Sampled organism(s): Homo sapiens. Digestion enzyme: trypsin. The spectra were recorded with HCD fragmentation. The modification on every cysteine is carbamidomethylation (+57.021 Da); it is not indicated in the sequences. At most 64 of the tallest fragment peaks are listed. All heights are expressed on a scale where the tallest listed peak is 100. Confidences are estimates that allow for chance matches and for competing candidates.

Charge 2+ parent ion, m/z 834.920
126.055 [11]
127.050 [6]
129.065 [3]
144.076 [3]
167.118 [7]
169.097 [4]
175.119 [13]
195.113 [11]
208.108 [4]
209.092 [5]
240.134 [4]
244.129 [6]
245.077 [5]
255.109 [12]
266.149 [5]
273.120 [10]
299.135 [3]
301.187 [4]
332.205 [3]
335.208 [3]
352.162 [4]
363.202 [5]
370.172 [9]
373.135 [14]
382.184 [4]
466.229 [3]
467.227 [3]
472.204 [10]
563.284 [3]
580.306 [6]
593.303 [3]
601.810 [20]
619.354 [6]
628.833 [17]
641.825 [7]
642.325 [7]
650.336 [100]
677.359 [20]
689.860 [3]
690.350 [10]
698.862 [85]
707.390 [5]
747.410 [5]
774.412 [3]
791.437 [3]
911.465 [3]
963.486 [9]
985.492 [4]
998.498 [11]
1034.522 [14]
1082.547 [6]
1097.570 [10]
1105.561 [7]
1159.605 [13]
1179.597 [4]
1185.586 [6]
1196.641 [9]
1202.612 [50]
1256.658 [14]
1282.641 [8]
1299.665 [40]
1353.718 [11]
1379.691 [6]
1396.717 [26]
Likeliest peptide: GSQPPPAAESQSSLR[Deamidated]R
Confidence: probable, 85%
Also possible: GSQPPPAAESQ[Deamidated]SSLRR, outside chance, 10%
These differ only in where the modification sits.
Molecular formula: C68H113N23O26
Monoisotopic mass: 1667.8227 Da
Intensity explained: 70%
Bonds covered: 10 of 15
Protein: Band 4.1-like protein 2 (EPB41L2, O43491)
Protein positions: 46-61
Measured neutral mass: 1667.825 Da
Ion assignments (best match): 127.050 [b2-H2O] | 167.118 [internal-PP-CO] | 169.097 [internal-PA] | 175.119 [y1] | 195.113 [internal-PP] | 240.134 [internal-PAA] | 255.109 [b3-H2O] | 266.149 [internal-PPA] | 273.120 [b3] | 332.205 [y2] | 352.162 [b4-H2O] | 363.202 [internal-PPPA] | 370.172 [b4] | 466.229 [internal-PPAAE] | 467.227 [b5] | 563.284 [internal-PPPAAE] | 601.810 [y11++] | 619.354 [y5] | 641.825 [y12-NH3++] | 642.325 [y12-NH3++ 13C] | 650.336 [y12++] | 689.860 [y13-H2O++] | 690.350 [y13-NH3++] | 698.862 [y13++] | 747.410 [y6] | 963.486 [y8] | 1034.522 [y9] | 1105.561 [y10] | 1185.586 [y11-NH3] | 1202.612 [y11] | 1282.641 [y12-NH3] | 1299.665 [y12] | 1379.691 [y13-NH3] | 1396.717 [y13]